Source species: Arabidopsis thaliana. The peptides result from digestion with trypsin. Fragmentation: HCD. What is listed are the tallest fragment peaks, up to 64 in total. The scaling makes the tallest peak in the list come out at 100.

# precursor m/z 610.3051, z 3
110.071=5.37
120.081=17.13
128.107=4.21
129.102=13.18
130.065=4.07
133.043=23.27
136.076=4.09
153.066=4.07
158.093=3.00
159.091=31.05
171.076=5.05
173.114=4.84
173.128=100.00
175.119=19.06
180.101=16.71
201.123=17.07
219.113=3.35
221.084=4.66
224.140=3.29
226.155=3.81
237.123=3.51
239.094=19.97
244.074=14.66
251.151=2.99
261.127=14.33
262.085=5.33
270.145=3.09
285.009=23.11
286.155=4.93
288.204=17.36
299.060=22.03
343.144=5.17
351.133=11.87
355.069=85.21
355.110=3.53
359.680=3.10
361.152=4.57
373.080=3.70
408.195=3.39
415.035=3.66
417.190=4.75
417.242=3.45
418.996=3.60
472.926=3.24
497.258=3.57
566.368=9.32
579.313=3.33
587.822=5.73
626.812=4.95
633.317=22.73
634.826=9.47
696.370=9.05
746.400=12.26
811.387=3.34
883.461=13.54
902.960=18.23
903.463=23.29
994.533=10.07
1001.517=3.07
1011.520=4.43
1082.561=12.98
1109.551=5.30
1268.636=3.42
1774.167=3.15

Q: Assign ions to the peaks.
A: y1 +R at 175.119; y2 +L at 288.204; y3 +E at 417.242; y5 +SE at 633.317; y6 +L at 746.400; y7 +H at 883.461; y8 +Q at 1011.520; y9 +A at 1082.561; y10 +W at 1268.636; y10^2 at 634.826; b2 +SL at 201.123; b3 +C[Carbamidomethyl] at 361.152; y1-17 at 158.093; y8-18^2 at 497.258; b3-18 at 343.144; a2 at 173.128; Imm-H at 110.071; Imm-C(cam) at 133.043; Imm-W at 159.091

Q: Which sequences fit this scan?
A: {"SLC[Carbamidomethyl]TVWAQHLSEELR": "99%"}

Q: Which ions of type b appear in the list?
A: b2 and b3.

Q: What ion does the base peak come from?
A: m/z 173.128 corresponds to a2, i.e. the first 2 residues (SL), charge 1+, minus CO.

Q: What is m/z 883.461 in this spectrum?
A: Peak at m/z 883.461, assigned y7: the last 7 residues (HLSEELR), charge 1+.

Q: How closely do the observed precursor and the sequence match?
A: A theoretical m/z of 610.3052 puts the error at -0.2 ppm.